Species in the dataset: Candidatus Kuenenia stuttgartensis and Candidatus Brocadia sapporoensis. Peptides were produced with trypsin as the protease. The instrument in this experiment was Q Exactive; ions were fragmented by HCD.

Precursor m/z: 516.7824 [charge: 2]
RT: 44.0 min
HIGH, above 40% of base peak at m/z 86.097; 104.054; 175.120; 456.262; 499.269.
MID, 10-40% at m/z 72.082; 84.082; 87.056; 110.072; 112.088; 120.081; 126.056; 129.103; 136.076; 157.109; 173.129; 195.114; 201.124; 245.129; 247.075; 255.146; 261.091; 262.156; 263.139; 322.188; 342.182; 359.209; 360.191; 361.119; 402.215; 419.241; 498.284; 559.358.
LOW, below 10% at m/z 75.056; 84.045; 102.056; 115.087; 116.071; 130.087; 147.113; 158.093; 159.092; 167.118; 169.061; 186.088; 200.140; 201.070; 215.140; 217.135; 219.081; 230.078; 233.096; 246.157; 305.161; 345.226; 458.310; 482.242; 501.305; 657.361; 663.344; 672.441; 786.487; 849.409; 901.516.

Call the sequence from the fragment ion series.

Neutral mass 1031.550 Da (precursor m/z 516.7824, 2+).

y series, C-terminal residue first, counted from water plus a proton (19.018):
y1 175.120: +156.102 = R
y2 246.157: +71.037 = A
y3 345.226: +99.069 = V
y4 458.310: +113.084 = L/I
y5 559.358: +101.048 = T
y6 672.441: +113.083 = L/I
y7 786.487: +114.046 = N
y8 901.516: +115.029 = D
From the last y ion up to MH+: 131.04 = M

The b series is read from the N-terminus and starts from a proton (1.007):
b2 247.075: +246.068 = a gap that fits D + M (order open)
b3 361.119: +114.044 = N

The match is the peptide MDNITIVAR. Its calculated mass is 1031.543 Da. Caveat: nothing in these steps tells L from I.

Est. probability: 0.99
Annotated peaks: Imm-V 72.082, Imm-L/I 86.097, Imm-N 87.056, Imm-M 104.054, Imm-R-NH3 112.088, y1-H2O 157.109, y1-NH3 158.093, y1 175.120, a2 219.081, y2 246.157, b2 247.075, y3 345.226, b3 361.119, y4 458.310, y5 559.358, y6 672.441, y7 786.487, y8 901.516